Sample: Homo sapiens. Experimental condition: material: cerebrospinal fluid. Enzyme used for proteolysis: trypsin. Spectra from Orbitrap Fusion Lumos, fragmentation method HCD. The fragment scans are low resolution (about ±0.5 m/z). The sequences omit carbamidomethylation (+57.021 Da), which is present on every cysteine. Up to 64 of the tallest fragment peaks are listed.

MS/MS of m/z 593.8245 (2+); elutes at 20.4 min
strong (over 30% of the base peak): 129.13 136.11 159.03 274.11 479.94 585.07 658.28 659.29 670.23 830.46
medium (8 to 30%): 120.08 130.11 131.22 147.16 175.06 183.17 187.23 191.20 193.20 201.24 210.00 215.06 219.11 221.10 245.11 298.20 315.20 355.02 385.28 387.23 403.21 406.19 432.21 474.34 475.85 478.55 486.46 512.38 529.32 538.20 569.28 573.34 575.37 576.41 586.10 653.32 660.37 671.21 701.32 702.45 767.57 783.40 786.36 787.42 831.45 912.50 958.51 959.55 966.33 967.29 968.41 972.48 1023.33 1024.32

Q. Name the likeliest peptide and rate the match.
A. EVKEQVAEVR
Estimated confidence: 99%

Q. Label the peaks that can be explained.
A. y1 = 175.06, y2 = 274.11, y3 = 403.21, y4 = 474.34, y5 = 573.34, y6 = 701.32, y7 = 830.46, y8 = 958.51, y8++ = 479.94, y9++ = 529.32, precursor-H2O++ = 585.07, y6 iso1 = 702.45, y7 iso1 = 831.45, y8 iso1 = 959.55